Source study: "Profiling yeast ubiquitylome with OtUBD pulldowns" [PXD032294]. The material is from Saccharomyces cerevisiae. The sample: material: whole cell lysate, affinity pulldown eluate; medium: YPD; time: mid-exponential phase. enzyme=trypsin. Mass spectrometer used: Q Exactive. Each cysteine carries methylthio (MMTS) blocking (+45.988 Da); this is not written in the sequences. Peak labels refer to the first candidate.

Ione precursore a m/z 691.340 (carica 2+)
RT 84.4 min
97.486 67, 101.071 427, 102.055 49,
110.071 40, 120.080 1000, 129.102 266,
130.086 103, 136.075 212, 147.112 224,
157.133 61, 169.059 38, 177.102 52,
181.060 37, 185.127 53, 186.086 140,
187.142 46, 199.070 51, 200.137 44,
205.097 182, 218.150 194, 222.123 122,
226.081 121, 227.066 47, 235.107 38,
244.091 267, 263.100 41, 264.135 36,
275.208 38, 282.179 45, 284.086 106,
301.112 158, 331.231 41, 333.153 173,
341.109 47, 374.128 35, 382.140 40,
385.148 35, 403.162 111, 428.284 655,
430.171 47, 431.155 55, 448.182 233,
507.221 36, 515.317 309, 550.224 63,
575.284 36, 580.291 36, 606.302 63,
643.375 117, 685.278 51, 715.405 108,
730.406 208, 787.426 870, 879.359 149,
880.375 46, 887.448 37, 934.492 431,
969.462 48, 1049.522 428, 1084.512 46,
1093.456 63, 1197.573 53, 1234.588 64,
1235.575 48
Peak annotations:
- imm F, 120.080
- y8, 787.426
- y4, 428.284
- y9, 934.492
- y10, 1049.522
- imm Q, 101.071
- y5, 515.317
- int(QD), 244.091
- y1-H2O, 129.102
- b4, 448.182
- y1, 147.112
- y7, 730.406
- y2, 218.150
- b2, 205.097
- b3, 333.153
- int(GQD), 301.112
- int(GQ), 186.086
- y6, 643.375
- y1-NH3, 130.086
- y12, 1234.588
- int(LA-CO), 157.133
- b4-NH3, 431.155
- int(LA), 185.127
- a2, 177.102
- b12, 1235.575
- b4-H2O, 430.171
- int(PLA), 282.179
- y2-H2O, 200.137
- int(DF), 263.100
- y3, 331.231
- int(DF-CO), 235.107
- y11-H2O^2, 580.291
Proposed sequence: FGQDFGSQSPLAK (prob. 0.99)
Elemental formula: C62H92N16O20
Intensity explained: 77%
Backbone bonds with an ion: 12 of 12
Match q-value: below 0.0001
Protein match: SIT4-associating protein SAP185 (SAP185, P40856)
Residues: 8-20
Species: Saccharomyces cerevisiae